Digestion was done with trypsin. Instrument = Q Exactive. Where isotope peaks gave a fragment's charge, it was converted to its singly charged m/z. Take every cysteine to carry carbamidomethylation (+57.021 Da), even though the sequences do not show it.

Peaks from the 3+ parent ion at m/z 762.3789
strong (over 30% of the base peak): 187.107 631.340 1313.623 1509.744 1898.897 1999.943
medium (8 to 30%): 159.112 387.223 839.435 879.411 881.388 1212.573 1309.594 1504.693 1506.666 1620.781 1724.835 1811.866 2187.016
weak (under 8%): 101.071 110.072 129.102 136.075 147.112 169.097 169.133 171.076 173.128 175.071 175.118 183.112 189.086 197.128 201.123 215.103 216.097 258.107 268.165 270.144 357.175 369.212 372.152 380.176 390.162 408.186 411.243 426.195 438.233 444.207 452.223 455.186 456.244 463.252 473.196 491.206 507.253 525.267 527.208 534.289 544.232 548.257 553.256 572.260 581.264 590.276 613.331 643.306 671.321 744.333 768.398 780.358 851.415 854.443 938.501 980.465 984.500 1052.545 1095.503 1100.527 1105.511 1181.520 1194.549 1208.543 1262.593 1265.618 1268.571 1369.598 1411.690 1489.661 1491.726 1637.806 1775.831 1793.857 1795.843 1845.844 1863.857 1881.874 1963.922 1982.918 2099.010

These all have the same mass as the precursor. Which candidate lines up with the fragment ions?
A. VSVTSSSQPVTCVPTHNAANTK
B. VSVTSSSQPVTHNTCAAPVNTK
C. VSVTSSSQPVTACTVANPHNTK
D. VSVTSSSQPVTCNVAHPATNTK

D fits best. Matched b and y ions per candidate: 13 for A, 12 for B, 13 for C and 19 for D.

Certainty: secure
Peak annotations: 101.071 = imm Q, 110.072 = imm H, 129.102 = y1-H2O+, 147.112 = y1+, 159.112 = a2+, 169.097 = b2-H2O+, 169.133 = internal PV-CO, 171.076 = internal TS-H2O, 173.128 = internal VT-CO, 175.071 = internal SS, 183.112 = internal VT-H2O, 187.107 = b2+, 189.086 = internal TS, 197.128 = internal PV, 201.123 = internal VT, 216.097 = internal SQ, 268.165 = b3-H2O+, 270.144 = internal PAT, 369.212 = b4-H2O+, 387.223 = b4+, 390.162 = internal SSSQ, 456.244 = b5-H2O+, 463.252 = y4+, 534.289 = y5+, 613.331 = y6-H2O+, 631.340 = y6+, 671.321 = internal PVTCNV, 768.398 = y7+, 839.435 = y8+, 938.501 = y9+, 1052.545 = y10+, 1212.573 = y11+, 1313.623 = y12+, 1491.726 = y14-H2O+, 1509.744 = y14+, 1620.781 = y15-NH3+, 1637.806 = y15+, 1724.835 = y16+, 1793.857 = y17-H2O+, 1811.866 = y17+, 1881.874 = y18-NH3+, 1898.897 = y18+, 1982.918 = y19-NH3+, 1999.943 = y19+, 2099.010 = y20+